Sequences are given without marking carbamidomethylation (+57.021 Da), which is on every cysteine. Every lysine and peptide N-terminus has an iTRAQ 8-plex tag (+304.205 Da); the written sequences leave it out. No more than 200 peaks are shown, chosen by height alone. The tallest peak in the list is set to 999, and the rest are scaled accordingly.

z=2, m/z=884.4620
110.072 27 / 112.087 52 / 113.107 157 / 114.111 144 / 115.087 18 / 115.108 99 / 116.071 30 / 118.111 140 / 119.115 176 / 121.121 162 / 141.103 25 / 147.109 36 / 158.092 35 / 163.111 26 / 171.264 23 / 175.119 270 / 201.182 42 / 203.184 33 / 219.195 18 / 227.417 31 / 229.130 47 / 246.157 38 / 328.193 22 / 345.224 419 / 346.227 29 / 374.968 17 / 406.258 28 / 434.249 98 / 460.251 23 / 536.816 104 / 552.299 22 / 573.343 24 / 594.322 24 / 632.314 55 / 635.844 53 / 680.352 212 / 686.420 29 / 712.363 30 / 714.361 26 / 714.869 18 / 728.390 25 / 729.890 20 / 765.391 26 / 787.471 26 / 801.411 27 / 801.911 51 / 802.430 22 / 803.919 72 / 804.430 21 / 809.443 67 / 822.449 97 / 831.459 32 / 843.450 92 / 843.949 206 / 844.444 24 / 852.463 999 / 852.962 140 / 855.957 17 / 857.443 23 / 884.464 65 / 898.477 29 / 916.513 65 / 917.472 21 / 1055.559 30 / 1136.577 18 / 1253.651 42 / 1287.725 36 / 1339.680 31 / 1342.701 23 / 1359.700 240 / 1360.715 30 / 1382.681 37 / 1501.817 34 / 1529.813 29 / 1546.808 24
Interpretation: EM[Oxidation]DRETLIDVAR
Probability: 99%
Calculated monoisotopic mass: 1766.9140 Da | Explained intensity: 66% | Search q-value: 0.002 | Neutral mass: 1766.909 Da | Order not fixed by the main ion series: none
Fragment annotation: 112.09 (immonium R-17) | 113.11 (tag reporter) | 114.11 (tag reporter) | 115.11 (tag reporter) | 118.11 (tag reporter) | 119.12 (tag reporter) | 121.12 (tag reporter) | 158.09 (y1-17) | 175.12 (y1) | 229.13 (y2-17) | 246.16 (y2) | 328.19 (y3-17) | 345.22 (y3) | 346.23 (y3 M+1) | 406.26 (a1) | 434.25 (b1) | 460.25 (y4) | 536.82 (y9^2) | 573.34 (y5) | 594.32 (y10^2) | 686.42 (y6) | 712.36 (b9^2) | 787.47 (y7) | 852.46 (prec-64^2) | 852.96 (prec-64^2 M+1) | 884.46 (prec^2) | 916.51 (y8) | 1359.70 (b9-64) | 1529.81 (b11-64)

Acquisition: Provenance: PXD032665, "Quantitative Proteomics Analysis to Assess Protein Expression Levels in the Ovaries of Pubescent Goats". The material is from Capra hircus. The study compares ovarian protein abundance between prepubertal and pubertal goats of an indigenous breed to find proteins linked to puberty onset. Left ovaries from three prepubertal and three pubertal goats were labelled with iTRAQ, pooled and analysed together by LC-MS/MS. Enzymatic digestion was performed using trypsin. Measured on Q Exactive HF.